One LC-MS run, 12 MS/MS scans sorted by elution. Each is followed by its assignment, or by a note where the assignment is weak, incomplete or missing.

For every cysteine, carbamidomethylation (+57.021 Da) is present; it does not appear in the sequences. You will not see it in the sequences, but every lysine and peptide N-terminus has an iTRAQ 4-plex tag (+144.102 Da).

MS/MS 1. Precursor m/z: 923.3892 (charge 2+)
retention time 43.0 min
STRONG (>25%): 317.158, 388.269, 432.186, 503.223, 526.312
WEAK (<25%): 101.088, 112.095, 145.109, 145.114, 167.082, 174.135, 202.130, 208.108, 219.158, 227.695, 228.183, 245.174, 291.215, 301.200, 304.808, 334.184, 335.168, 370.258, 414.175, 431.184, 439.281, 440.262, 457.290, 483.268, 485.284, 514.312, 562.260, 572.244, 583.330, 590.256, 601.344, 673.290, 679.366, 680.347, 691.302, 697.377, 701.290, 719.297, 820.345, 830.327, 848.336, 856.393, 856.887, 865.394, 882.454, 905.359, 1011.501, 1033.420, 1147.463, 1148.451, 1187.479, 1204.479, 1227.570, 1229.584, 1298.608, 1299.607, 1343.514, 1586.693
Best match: GDDASEEGQNGSS(ph)PK (95%)
From protein: Alpha-adducin (Add1, Q9QYC0); Position in protein: 453-467; Organism: Mus musculus
Peak identities: 291.215 = y1, 388.269 = y2, 202.130 = b1, 317.158 = b2, 432.186 = b3, 503.223 = b4, 590.256 = b5, 719.297 = b6, 848.336 = b7, 905.359 = b8, 1033.420 = b9, 1147.463 = b10, 1204.479 = b11, 370.258 = y2-H2O, 457.290 = y3-H3PO4, 601.344 = y5-H3PO4, 414.175 = b3-H2O, 572.244 = b5-H2O, 701.290 = b6-H2O, 830.327 = b7-H2O, 174.135 = a1, 562.260 = a5, 691.302 = a6, 820.345 = a7, 145.109 = cleaved tag

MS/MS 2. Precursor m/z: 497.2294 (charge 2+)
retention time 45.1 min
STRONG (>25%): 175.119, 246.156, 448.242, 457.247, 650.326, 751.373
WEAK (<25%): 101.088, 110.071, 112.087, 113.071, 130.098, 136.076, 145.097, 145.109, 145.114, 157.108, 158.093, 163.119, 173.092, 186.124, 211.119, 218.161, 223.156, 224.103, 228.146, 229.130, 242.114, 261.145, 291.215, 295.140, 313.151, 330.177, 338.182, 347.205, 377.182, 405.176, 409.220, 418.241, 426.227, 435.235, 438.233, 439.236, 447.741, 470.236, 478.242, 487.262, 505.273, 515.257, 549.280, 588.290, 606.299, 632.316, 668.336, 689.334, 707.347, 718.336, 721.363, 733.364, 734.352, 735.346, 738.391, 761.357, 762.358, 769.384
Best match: TYS(ph)ATAR (65%) or T(ph)YSATAR (30%)
The peaks do not settle the modification site.
From protein: Cold shock domain-containing protein C2 (Csdc2, Q91YQ3); Position in protein: 57-63; Organism: Mus musculus
Peak identities for the leading candidate: 175.119 = y1, 347.205 = y3, 418.241 = y4, 246.156 = b1, 409.220 = b2, 157.108 = y1-H2O, 158.093 = y1-NH3, 228.146 = y2-H2O, 229.130 = y2-NH3, 330.177 = y3-NH3, 487.262 = y5-H3PO4, 478.242 = b3-H3PO4, 549.280 = b4-H3PO4, 650.326 = b5-H3PO4, 721.363 = b6-H3PO4, 218.161 = a1, 448.242 = parent-H3PO4(2+), 145.097 = int. AT-CO, 173.092 = int. AT, 112.087 = imm R-NH3, 136.076 = imm Y, 145.109 = cleaved tag

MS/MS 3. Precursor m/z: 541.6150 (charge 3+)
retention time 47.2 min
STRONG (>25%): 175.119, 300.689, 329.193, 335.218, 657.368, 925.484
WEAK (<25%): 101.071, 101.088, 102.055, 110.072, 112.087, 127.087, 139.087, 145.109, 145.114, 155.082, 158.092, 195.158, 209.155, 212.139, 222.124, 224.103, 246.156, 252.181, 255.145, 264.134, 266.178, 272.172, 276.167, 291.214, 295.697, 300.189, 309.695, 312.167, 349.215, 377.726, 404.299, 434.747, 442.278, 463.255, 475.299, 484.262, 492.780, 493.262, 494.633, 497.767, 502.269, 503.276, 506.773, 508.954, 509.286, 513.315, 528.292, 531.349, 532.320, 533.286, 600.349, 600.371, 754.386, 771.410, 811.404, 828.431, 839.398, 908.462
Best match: KNS(ph)PGNGSALGPR (99%)
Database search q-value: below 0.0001; From protein: Traf2 and NCK-interacting protein kinase (Tnik, P83510); Position in protein: 657-669; Organism: Mus musculus
Peak identities: 175.119 = y1, 272.172 = y2, 329.193 = y3, 442.278 = y4, 513.315 = y5, 600.349 = y6, 657.368 = y7, 771.410 = y8, 828.431 = y9, 925.484 = y10, 209.155 = b1(2+), 531.349 = b2, 266.178 = b2(2+), 158.092 = y1-NH3, 255.145 = y2-NH3, 312.167 = y3-NH3, 754.386 = y8-NH3, 811.404 = y9-NH3, 908.462 = y10-NH3, 600.371 = b3-H3PO4, 300.689 = b3-H3PO4(2+), 349.215 = b4-H3PO4(2+), 377.726 = b5-H3PO4(2+), 434.747 = b6-H3PO4(2+), 506.773 = b8-H3PO4(2+), 508.954 = parent-H3PO4(3+), 127.087 = int. PG-CO, 155.082 = int. PG, 112.087 = imm R-NH3, 145.109 = cleaved tag, 509.286 = parent-H3PO4(3+) isotope

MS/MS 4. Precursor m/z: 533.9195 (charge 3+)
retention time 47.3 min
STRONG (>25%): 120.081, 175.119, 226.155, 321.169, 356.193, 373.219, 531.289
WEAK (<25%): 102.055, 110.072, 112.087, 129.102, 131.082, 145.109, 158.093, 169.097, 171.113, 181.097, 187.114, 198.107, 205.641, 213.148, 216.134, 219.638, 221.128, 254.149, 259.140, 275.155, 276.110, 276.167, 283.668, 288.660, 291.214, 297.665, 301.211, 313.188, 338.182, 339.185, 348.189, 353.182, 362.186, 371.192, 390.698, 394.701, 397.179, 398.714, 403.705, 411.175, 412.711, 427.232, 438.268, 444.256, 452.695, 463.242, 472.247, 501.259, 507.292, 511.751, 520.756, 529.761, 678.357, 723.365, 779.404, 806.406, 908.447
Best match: RHS(ph)SETFSAPTR (90%) or RHSS(ph)ETFSAPTR (5%)
The peaks do not settle the modification site.
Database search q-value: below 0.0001; From protein: Insulin receptor substrate 1 (Irs1, P35569); Position in protein: 1094-1105; Organism: Mus musculus
Peak identities for the leading candidate: 175.119 = y1, 276.167 = y2, 373.219 = y3, 187.114 = y3(2+), 444.256 = y4, 531.289 = y5, 678.357 = y6, 779.404 = y7, 908.447 = y8, 301.211 = b1, 438.268 = b2, 219.638 = b2(2+), 411.175 = b5(2+), 158.093 = y1-NH3, 259.140 = y2-NH3, 356.193 = y3-NH3, 427.232 = y4-NH3, 507.292 = b3-H3PO4, 254.149 = b3-H3PO4(2+), 297.665 = b4-H3PO4(2+), 723.365 = b5-H3PO4, 362.186 = b5-H3PO4(2+), 412.711 = b6-H3PO4(2+), 452.695 = b6-H2O(2+), 529.761 = b8-H3PO4(2+), 501.259 = parent-H3PO4(3+), 169.097 = int. AP, 102.055 = imm E, 110.072 = imm H, 112.087 = imm R-NH3, 120.081 = imm F, 145.109 = cleaved tag

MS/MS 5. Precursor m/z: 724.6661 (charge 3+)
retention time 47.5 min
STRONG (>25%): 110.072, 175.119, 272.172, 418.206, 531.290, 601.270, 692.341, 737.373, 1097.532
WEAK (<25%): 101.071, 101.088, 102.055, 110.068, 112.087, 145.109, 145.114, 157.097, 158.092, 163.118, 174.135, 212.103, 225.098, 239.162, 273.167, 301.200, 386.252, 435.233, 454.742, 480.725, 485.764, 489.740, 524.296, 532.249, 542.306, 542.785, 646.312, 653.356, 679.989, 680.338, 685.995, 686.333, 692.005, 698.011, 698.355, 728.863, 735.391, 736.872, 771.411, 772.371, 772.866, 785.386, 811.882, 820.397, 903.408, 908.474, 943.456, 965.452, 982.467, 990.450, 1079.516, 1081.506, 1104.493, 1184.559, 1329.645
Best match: QLSSPNHS(ph)PSQSPNQSPR (90%)
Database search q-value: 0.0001; From protein: Formin-2 (Fmn2, Q9JL04); Position in protein: 402-419; Organism: Mus musculus
Peak identities: 175.119 = y1, 272.172 = y2, 698.355 = y6, 785.386 = y7, 1097.532 = y10, 273.167 = b1, 386.252 = b2, 771.411 = b6, 908.474 = b7, 454.742 = b7(2+), 158.092 = y1-NH3, 680.338 = y6-H2O, 982.467 = y9-H2O, 1079.516 = y10-H2O, 542.306 = b4-H2O, 737.373 = b13-H3PO4(2+), 990.450 = b17-H2O(2+), 692.005 = parent-H3PO4(3+), 212.103 = int. PN, 101.071 = imm Q, 110.072 = imm H, 112.087 = imm R-NH3, 145.109 = cleaved tag

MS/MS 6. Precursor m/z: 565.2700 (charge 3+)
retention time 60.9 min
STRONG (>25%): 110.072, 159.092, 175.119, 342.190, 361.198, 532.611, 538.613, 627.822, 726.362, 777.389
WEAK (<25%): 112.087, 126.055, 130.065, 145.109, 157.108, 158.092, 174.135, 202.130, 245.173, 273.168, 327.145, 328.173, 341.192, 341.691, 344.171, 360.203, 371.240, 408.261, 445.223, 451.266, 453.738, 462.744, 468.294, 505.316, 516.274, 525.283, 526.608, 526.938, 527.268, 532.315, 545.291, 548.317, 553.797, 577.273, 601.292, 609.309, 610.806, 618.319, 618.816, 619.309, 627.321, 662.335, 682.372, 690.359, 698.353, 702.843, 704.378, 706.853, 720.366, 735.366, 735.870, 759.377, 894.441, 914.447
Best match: GAS(ph)PSRHSISEWR (85%) or GASPS(ph)RHSISEWR (10%)
The peaks do not settle the modification site.
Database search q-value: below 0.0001; From protein: Membrane-associated phosphatidylinositol transfer protein 2 (Pitpnm2, Q6ZPQ6); Position in protein: 314-326; Organism: Mus musculus
Peak identities for the leading candidate: 175.119 = y1, 361.198 = y2, 577.273 = y4, 690.359 = y5, 777.389 = y6, 914.447 = y7, 627.822 = y10(2+), 202.130 = b1, 273.168 = b2, 157.108 = y1-H2O, 158.092 = y1-NH3, 344.171 = y2-NH3, 759.377 = y6-H2O, 527.268 = y8-NH3(2+), 618.816 = y10-H2O(2+), 619.309 = y10-NH3(2+), 662.335 = y11-H3PO4(2+), 342.190 = b3-H3PO4, 682.372 = b6-H3PO4, 341.691 = b6-H3PO4(2+), 453.738 = b8-H3PO4(2+), 553.797 = b10-H3PO4(2+), 618.319 = b11-H3PO4(2+), 174.135 = a1, 245.173 = a2, 532.611 = parent-H3PO4(3+), 341.192 = int. PSR, 110.072 = imm H, 112.087 = imm R-NH3, 159.092 = imm W, 145.109 = cleaved tag

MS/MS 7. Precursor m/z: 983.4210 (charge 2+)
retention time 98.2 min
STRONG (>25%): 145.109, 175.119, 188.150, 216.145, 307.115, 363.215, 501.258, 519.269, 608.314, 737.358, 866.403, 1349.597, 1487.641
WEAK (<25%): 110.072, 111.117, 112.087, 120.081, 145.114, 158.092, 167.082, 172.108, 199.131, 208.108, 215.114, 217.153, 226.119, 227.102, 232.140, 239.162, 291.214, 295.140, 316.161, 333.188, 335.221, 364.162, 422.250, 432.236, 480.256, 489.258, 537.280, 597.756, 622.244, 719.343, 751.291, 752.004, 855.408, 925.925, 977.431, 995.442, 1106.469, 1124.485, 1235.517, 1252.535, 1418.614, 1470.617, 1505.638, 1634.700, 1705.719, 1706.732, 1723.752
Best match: AFSS(ph)PQEEEEAGFTGR (75%) or AFS(ph)SPQEEEEAGFTGR (20%)
The peaks do not settle the modification site.
From protein: Elongin-A (Eloa, Q8CB77); Position in protein: 512-527; Organism: Mus musculus
Peak identities for the leading candidate: 175.119 = y1, 232.140 = y2, 333.188 = y3, 480.256 = y4, 537.280 = y5, 608.314 = y6, 737.358 = y7, 866.403 = y8, 995.442 = y9, 1124.485 = y10, 1252.535 = y11, 1349.597 = y12, 216.145 = b1, 363.215 = b2, 158.092 = y1-NH3, 215.114 = y2-NH3, 316.161 = y3-NH3, 719.343 = y7-H2O, 977.431 = y9-H2O, 1106.469 = y10-H2O, 1235.517 = y11-NH3, 1418.614 = y13-H3PO4, 1505.638 = y14-H3PO4, 432.236 = b3-H2O, 519.269 = b4-H3PO4, 188.150 = a1, 335.221 = a2, 422.250 = a3, 226.119 = int. PQ, 112.087 = imm R-NH3, 120.081 = imm F, 145.109 = cleaved tag

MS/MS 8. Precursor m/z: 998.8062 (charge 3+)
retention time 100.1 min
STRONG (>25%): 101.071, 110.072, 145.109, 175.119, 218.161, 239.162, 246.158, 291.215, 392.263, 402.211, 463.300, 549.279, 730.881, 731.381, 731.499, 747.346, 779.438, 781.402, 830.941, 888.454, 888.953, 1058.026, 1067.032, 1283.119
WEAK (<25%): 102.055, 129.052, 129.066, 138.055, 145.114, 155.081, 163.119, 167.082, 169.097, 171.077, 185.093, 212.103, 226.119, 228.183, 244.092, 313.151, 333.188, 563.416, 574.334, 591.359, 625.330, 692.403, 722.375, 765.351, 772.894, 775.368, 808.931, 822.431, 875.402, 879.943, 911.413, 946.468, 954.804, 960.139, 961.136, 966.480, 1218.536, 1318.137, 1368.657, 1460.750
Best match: TSS(ph)FTDQLDDVTPNRENASTQATK (75%) or TSSFT(ph)DQLDDVTPNRENASTQATK (20%)
The peaks do not settle the modification site.
From protein: Golgin subfamily A member 4 (Golga4, Q91VW5); Position in protein: 39-62; Organism: Mus musculus
Peak identities for the leading candidate: 291.215 = y1, 392.263 = y2, 463.300 = y3, 591.359 = y4, 692.403 = y5, 779.438 = y6, 625.330 = y10(2+), 1460.750 = y12, 730.881 = y12(2+), 781.402 = y13(2+), 830.941 = y14(2+), 888.454 = y15(2+), 246.158 = b1, 333.188 = b2, 574.334 = y4-NH3, 722.375 = y12-NH3(2+), 772.894 = y13-NH3(2+), 822.431 = y14-NH3(2+), 879.943 = y15-NH3(2+), 1058.026 = y18-NH3(2+), 402.211 = b3-H3PO4, 549.279 = b4-H3PO4, 765.351 = b6-H3PO4, 218.161 = a1, 212.103 = int. PN, 244.092 = int. DQ, 313.151 = int. TPN, 101.071 = imm Q, 102.055 = imm E, 145.109 = cleaved tag, 731.381 = y12(2+) isotope, 888.953 = y15(2+) isotope

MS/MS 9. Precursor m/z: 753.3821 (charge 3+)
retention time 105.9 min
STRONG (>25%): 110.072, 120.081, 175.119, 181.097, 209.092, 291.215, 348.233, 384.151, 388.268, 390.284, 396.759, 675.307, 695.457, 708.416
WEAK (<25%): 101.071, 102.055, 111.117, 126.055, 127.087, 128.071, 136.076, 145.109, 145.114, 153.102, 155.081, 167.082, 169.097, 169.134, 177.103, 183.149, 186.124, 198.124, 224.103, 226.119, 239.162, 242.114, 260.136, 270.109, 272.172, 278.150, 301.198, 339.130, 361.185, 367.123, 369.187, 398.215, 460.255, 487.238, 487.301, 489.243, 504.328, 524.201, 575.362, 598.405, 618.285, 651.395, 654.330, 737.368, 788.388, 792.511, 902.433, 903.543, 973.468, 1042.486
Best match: TDQEGLNASQPT(ph)PPPLPK (60%) or TDQEGLNAS(ph)QPTPPPLPK (40%)
The peaks do not settle the modification site.
From protein: Inactive tyrosine-protein kinase PEAK1 (Peak1, Q69Z38); Position in protein: 1130-1147; Organism: Mus musculus
Peak identities for the leading candidate: 291.215 = y1, 388.268 = y2, 598.405 = y4, 695.457 = y5, 348.233 = y5(2+), 792.511 = y6, 396.759 = y6(2+), 361.185 = b2, 489.243 = b3, 618.285 = b4, 675.307 = b5, 788.388 = b6, 902.433 = b7, 973.468 = b8, 186.124 = y2-NH3(2+), 1042.486 = b9-H2O, 101.071 = imm Q, 102.055 = imm E, 145.109 = cleaved tag

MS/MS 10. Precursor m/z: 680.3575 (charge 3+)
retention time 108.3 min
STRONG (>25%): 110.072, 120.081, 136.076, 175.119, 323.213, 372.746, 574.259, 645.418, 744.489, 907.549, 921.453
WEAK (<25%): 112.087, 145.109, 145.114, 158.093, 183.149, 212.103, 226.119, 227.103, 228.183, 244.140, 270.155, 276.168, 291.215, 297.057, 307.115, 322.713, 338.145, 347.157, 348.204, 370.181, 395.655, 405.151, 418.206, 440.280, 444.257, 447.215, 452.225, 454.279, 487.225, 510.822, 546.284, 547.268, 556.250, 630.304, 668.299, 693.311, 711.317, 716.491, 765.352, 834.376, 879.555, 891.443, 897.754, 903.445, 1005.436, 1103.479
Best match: KIDVYLPLHSS(ph)QDR (90%) or KIDVYLPLHS(ph)SQDR (5%)
The peaks do not settle the modification site.
From protein: Target of rapamycin complex 2 subunit MAPKAP1 (Mapkap1, Q8BKH7); Position in protein: 176-189; Organism: Mus musculus
Peak identities for the leading candidate: 175.119 = y1, 418.206 = y3, 405.151 = y6(2+), 645.418 = b3, 323.213 = b3(2+), 744.489 = b4, 372.746 = b4(2+), 907.549 = b5, 454.279 = b5(2+), 510.822 = b6(2+), 158.093 = y1-NH3, 487.225 = y4-H3PO4, 574.259 = y5-H3PO4, 711.317 = y6-H3PO4, 921.453 = y8-H3PO4, 716.491 = a4, 879.555 = a5, 348.204 = int. PLH, 110.072 = imm H, 112.087 = imm R-NH3, 136.076 = imm Y, 145.109 = cleaved tag

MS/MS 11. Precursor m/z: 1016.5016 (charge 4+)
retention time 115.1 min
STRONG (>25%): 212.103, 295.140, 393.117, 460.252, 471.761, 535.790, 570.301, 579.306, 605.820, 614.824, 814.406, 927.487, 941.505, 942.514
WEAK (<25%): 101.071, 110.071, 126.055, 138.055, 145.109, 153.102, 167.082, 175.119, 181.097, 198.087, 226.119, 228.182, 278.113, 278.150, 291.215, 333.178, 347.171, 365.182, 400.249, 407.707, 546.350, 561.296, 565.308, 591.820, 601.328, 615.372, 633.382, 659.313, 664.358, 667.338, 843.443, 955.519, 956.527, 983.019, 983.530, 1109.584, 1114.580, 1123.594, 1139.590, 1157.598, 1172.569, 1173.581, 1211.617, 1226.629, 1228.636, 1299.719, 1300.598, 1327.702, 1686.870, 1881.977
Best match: EKSPPDQSAVPNT(ph)PPST(ph)PVKLEEDLPQEPTSR (90%) or EKSPPDQSAVPNT(ph)PPS(ph)TPVKLEEDLPQEPTSR (5%)
The peaks do not settle the modification site.
From protein: Alpha-adducin (Add1, Q9QYC0); Position in protein: 598-629; Organism: Mus musculus
Peak identities for the leading candidate: 175.119 = y1, 460.252 = y4, 814.406 = y7, 407.707 = y7(2+), 927.487 = y8, 1300.598 = y11, 843.443 = y13(2+), 941.505 = y15(2+), 1172.569 = y19(2+), 546.350 = b2, 633.382 = b3, 942.514 = b6, 471.761 = b6(2+), 535.790 = b7(2+), 1157.598 = b8, 579.306 = b8(2+), 1228.636 = b9, 614.824 = b9(2+), 1327.702 = b10, 664.358 = b10(2+), 983.019 = y16-H3PO4(2+), 1123.594 = y19-H3PO4(2+), 615.372 = b3-H2O, 1139.590 = b8-H2O, 570.301 = b8-H2O(2+), 1211.617 = b9-NH3, 605.820 = b9-H2O(2+), 1299.719 = a10, 212.103 = int. PN, 226.119 = int. PQ, 393.117 = int. PNT(ph), 101.071 = imm Q, 145.109 = cleaved tag

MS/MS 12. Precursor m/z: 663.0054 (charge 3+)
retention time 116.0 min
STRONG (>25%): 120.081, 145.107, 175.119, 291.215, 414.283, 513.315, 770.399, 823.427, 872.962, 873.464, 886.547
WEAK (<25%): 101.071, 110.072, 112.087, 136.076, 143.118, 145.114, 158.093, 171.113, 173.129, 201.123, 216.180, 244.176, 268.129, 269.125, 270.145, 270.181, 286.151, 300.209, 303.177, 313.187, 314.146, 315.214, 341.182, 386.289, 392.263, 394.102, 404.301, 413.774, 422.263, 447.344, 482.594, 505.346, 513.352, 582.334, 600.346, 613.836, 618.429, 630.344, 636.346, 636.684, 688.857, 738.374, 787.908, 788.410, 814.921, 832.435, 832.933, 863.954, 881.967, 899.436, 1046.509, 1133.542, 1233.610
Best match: VAVVSSRFEGMS(ph)PLQR (98%)
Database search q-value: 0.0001; From protein: BolA-like protein 1 (Bola1, Q9D8S9); Position in protein: 70-85; Organism: Mus musculus
Peak identities: 175.119 = y1, 303.177 = y2, 513.315 = y4, 244.176 = b1, 315.214 = b2, 414.283 = b3, 513.352 = b4, 422.263 = b7(2+), 158.093 = y1-NH3, 286.151 = y2-NH3, 582.334 = y5-H3PO4, 770.399 = y7-H3PO4, 899.436 = y8-H3PO4, 1046.509 = y9-H3PO4, 738.374 = y13-H3PO4(2+), 787.908 = y14-H3PO4(2+), 823.427 = y15-H3PO4(2+), 688.857 = b12-H3PO4(2+), 216.180 = a1, 386.289 = a3, 630.344 = parent-H3PO4(3+), 143.118 = int. AV-CO, 171.113 = int. AV, 270.181 = int. AVV, 101.071 = imm Q, 112.087 = imm R-NH3, 120.081 = imm F, 788.410 = y14-H3PO4(2+) isotope

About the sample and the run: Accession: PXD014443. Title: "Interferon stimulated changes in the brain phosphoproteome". Taxonomy: Mus musculus. Recorded for this sample: material: primary astrocytes; extract: singly phosphorylated peptides; fraction: 2. Enzyme used for proteolysis: trypsin. The instrument used was Q Exactive.